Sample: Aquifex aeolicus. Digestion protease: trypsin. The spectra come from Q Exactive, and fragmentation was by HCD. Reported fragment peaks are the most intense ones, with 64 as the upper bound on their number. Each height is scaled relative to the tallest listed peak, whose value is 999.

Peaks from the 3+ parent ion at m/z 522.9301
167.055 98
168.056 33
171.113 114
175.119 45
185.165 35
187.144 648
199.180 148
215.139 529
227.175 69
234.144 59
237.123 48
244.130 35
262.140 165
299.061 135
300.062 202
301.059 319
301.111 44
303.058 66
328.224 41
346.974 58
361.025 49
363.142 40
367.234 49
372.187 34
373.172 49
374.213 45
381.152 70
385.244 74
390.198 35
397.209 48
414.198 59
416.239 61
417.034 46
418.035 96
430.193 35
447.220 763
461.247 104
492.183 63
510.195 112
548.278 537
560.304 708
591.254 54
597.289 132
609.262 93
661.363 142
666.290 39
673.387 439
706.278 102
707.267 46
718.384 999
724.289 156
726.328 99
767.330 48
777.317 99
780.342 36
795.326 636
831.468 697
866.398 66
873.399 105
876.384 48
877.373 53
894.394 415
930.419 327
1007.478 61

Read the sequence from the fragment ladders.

The precursor is at m/z 522.9301, its charge is 3+, and its neutral mass is 1565.768 Da.

y ions: C-terminus first, starting mass water plus a proton (19.018):
y2 262.140: +243.122 = a gap consistent with D + K, or R + S
y3 390.198: +128.058 = Q
y4 447.220: +57.022 = G
y5 560.304: +113.084 = L/I
y6 673.387: +113.083 = L/I
Subtracting the last y ion from MH+: 893.39 = unidentified residues

For the b series, read from the N-terminus and start from a proton (1.007):
b ion 381.152: +380.145 = unidentified residues
b ion 510.195: +129.043 = E
b ion 609.262: +99.067 = V
b ion 724.289: +115.027 = D
b ion 795.326: +71.037 = A
b ion 894.394: +99.068 = V
b ion 1007.478: +113.084 = L/I

These singly charged ions give only part of the sequence: [380.145 Da]EVDAVLLGQ[243.122 Da]. L stands for leucine or isoleucine, which have the same mass.

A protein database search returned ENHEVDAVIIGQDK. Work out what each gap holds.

380.145 = ENH (calculated 380.144)
243.122 = DK (calculated 243.122)
The peptide's calculated mass is 1565.769 Da.

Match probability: 99%
Interpreted peaks: 262.140 -> y2 +DK; 390.198 -> y3 +Q; 447.220 -> y4 +G; 560.304 -> y5 +I; 673.387 -> y6 +I; 381.152 -> b3 +ENH; 510.195 -> b4 +E; 609.262 -> b5 +V; 724.289 -> b6 +D; 795.326 -> b7 +A; 894.394 -> b8 +V; 1007.478 -> b9 +I; 244.130 -> y2-H2O; 372.187 -> y3-H2O; 373.172 -> y3-NH3; 430.193 -> y4-NH3; 363.142 -> b3-H2O; 492.183 -> b4-H2O; 591.254 -> b5-H2O; 706.278 -> b6-H2O; 707.267 -> b6-NH3; 777.317 -> b7-H2O; 876.384 -> b8-H2O; 877.373 -> b8-NH3; 767.330 -> a7; 866.398 -> a8; 414.198 -> IGQD internal
Further peaks fit a co-eluting peptide: TLIGISSGAAR (2+, m/z 523.30): 175.119 -> y1; 215.139 -> b2; 328.224 -> b3; 374.213 -> y4; 385.244 -> b4; 461.247 -> y5; 548.278 -> y6; 661.363 -> y7; 718.384 -> y8; 831.468 -> y9